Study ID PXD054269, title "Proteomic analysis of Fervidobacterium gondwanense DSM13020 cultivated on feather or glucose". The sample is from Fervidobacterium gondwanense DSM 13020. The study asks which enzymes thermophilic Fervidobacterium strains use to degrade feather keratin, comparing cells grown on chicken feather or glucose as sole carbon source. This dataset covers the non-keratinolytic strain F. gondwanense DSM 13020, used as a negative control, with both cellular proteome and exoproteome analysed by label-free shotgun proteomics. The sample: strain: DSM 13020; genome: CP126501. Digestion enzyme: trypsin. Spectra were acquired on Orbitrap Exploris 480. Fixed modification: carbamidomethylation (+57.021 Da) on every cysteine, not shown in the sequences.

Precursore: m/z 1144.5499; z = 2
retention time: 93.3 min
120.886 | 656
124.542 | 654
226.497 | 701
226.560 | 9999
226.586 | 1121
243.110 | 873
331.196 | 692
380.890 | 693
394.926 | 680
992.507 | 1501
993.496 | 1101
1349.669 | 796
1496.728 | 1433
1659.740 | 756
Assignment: LAAQNMYFEDIGAFTGEVSPK (confidence 0.60) / none of these (confidence 0.40)
Measured neutral mass: 2287.085 Da
Fragment matches:
331.196  y3 +SPK
992.507  y10
1349.669  y13 +EDI
1496.728  y14 +F